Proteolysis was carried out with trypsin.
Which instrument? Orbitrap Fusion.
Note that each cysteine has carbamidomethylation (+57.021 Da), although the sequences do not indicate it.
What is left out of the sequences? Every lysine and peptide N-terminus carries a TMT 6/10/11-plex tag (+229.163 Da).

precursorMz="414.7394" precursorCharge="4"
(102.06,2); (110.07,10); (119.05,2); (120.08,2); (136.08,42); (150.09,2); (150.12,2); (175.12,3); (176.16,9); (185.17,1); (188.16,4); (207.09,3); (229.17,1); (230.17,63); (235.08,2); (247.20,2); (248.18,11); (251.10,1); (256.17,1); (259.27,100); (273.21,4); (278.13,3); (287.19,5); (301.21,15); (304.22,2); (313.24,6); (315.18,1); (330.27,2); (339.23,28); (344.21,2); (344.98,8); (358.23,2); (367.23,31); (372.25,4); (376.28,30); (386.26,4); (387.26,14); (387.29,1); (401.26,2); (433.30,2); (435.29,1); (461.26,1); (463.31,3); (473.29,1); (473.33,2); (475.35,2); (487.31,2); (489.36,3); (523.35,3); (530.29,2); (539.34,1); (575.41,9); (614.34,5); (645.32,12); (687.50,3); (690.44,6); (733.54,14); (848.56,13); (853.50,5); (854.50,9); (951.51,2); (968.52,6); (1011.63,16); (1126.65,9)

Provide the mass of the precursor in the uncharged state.
1654.928 Da [(m/z − 1.00728) × 4].

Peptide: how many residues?
Peptide length = 7 residues.

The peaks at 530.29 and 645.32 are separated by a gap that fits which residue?
The gap equals 115.03 and corresponds to aspartate (D), which has a residue mass of 115.03.

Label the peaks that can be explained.
376.28	y1+ +K
733.54	y2+ +K
848.56	y3+ +D
1011.63	y4+ +Y
1126.65	y5+ +D
367.23	b1+ +H
530.29	b2+ +Y
645.32	b3+ +D
339.23	a1+
110.07	Imm-H
136.08	Imm-Y
230.17	whole tag

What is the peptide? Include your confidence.
HYDYDKK
Match confidence: 99%
Lower-ranked matches: none